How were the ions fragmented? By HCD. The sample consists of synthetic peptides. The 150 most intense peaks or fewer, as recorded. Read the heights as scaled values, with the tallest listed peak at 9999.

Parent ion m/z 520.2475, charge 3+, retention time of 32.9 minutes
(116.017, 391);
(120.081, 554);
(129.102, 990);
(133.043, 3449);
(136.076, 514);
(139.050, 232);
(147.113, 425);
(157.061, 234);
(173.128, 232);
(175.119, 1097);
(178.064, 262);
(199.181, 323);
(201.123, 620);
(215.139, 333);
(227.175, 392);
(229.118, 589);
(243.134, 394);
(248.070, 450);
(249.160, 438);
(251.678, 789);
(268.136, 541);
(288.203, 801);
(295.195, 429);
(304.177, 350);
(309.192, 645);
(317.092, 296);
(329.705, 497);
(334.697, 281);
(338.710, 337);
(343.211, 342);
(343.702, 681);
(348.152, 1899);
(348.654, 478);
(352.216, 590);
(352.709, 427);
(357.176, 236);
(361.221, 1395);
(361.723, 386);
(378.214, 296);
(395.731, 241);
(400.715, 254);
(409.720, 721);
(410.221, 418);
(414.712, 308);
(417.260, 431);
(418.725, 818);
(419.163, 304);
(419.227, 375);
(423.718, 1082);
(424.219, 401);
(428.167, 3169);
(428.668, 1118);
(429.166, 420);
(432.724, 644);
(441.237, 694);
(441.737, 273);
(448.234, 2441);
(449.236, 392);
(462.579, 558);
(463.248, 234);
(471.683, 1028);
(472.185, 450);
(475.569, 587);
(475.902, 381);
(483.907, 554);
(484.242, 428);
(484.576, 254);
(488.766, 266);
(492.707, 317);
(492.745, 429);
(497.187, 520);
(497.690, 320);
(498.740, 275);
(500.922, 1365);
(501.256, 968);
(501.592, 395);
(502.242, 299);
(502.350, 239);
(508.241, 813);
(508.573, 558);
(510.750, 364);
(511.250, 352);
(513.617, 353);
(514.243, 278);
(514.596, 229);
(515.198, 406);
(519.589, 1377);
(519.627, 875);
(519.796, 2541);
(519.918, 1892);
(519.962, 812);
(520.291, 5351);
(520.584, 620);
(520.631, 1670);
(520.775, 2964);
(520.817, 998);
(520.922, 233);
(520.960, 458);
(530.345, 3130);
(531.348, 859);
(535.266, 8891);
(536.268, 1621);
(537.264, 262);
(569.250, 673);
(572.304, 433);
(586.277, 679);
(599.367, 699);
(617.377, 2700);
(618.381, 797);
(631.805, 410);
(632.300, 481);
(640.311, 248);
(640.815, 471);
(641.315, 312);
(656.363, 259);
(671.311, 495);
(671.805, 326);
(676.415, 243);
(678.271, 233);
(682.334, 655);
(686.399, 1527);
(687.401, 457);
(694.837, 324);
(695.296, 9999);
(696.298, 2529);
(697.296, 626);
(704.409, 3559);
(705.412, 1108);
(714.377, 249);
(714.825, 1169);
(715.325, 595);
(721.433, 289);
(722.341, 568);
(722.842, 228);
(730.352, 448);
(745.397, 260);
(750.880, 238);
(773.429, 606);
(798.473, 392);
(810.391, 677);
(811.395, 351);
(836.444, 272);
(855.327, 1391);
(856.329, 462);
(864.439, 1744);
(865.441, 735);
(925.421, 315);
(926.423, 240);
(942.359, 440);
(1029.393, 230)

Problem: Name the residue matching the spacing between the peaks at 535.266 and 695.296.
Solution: Between the peaks lies a gap of 160.030, matching cysteine (C) with carbamidomethylation, for which the residue mass is 160.031.

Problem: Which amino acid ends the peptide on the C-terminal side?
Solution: Arginine (R)

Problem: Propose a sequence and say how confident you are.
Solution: {"FRLLSSC[+57.0215]C[+57.0215]SC[+57.0215]LR": "almost certain"}

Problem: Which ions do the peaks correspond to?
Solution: 695.296 y(5) | 535.266 y(4) | 704.409 b(6) | 133.043 imm. C(cam) | 428.167 y(6)^2+ | 530.345 b(4) | 617.377 b(5) | 696.298 y(5) 13C | 448.234 y(3) | 348.152 y(5)^2+ | 864.439 b(7) | 536.268 y(4) 13C | 686.399 b(6)-H2O | 855.327 y(6) | 428.668 y(6)^2+ 13C | 705.412 b(6) 13C | 175.119 y(1) | 423.718 b(7)-H2O^2+ | 471.683 y(7)^2+ | 531.348 b(4) 13C | 288.203 y(2) | 618.381 b(5) 13C | 865.441 b(7) 13C | 599.367 b(5)-H2O | 343.702 b(6)-H2O^2+ | 309.192 b(5)^2+ | 432.724 b(7)^2+ | 697.296 y(5) 13C2 | 201.123 internal LS | 120.081 imm. F | 268.136 y(4)^2+ | 348.654 y(5)^2+ 13C | 856.329 y(6) 13C | 687.401 b(6)-H2O 13C | 472.185 y(7)^2+ 13C | 248.070 internal SC[+57.0215] | 942.359 y(7) | 417.260 b(3) | 352.709 b(6)^2+ | 429.166 y(6)^2+ 13C2 | 515.198 y(8)^2+ | 424.219 b(7)-H2O^2+ 13C | 227.175 internal LL | 449.236 y(3) 13C | 304.177 b(2) | 199.181 internal LL-CO | 419.163 y(6)-H2O^2+ | 514.243 p-H2O^3+ | 836.444 a(7) | 676.415 a(6) | 502.350 a(4) | 678.271 y(5)-NH3 | 173.128 internal LS-CO | 1029.393 y(8)

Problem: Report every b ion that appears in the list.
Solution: b2, b3, b4, b5, b6 and b7.

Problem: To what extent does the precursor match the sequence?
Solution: The theoretical m/z is 520.2478, which gives an error of -0.5 ppm.

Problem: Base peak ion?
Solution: m/z 695.296 is identified as y(5), representing the last 5 residues (CSCLR), charge 1+.